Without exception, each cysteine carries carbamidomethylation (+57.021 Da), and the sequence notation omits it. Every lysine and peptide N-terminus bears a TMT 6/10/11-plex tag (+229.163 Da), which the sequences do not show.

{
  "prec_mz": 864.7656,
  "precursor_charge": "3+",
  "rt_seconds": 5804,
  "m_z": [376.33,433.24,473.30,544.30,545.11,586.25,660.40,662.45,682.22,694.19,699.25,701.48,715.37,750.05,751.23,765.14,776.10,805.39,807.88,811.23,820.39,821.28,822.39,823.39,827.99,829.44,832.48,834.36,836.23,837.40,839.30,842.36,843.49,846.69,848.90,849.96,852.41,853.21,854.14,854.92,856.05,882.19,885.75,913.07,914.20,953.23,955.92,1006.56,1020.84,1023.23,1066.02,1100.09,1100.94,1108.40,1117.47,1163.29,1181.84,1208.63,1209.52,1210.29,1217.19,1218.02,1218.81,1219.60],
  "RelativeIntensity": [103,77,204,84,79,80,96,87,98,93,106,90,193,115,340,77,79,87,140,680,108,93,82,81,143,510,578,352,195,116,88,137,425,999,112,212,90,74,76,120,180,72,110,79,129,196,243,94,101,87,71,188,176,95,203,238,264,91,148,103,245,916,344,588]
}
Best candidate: YCESLACCRPLSTANFGK
Confidence: confident
Molecular formula: C105[13C]8H180N28[15N]2O33S3 | Species: Homo sapiens
Fragment ions:
| m/z | ion |
|---|---|
| 433.24 | y2 |
| 660.40 | y10++ |
| 682.22 | b3 |
| 694.19 | y4 |
| 715.37 | b9++ |
| 751.23 | b4-H2O |
| 765.14 | y5 |
| 811.23 | b11-H2O++ or y12-H2O++ |
| 820.39 | y12++ or b11++ |
| 854.14 | a5 |
| 856.05 | y13++ |
| 882.19 | b5 |
| 914.20 | b13++ |
| 953.23 | y7 or b6 |
| 955.92 | y15++ |
| 1020.84 | y16++ |
| 1163.29 | y9 |

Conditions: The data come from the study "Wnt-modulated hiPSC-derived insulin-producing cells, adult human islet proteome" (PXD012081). The sample was sourced from Homo sapiens. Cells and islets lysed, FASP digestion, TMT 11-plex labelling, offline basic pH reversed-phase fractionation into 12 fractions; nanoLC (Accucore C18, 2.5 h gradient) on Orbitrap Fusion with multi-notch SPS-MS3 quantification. Sample conditions: run type: fraction series; material: hiPSC-derived pancreatic endocrine cells and adult pancreatic islets (mixed in TMT pool); extract: basic pH reversed-phase peptide fraction. Proteins were digested with trypsin. Precursors were fragmented using CID; instrument: Orbitrap Fusion. MS2 resolution: low (0.5 m/z tolerance).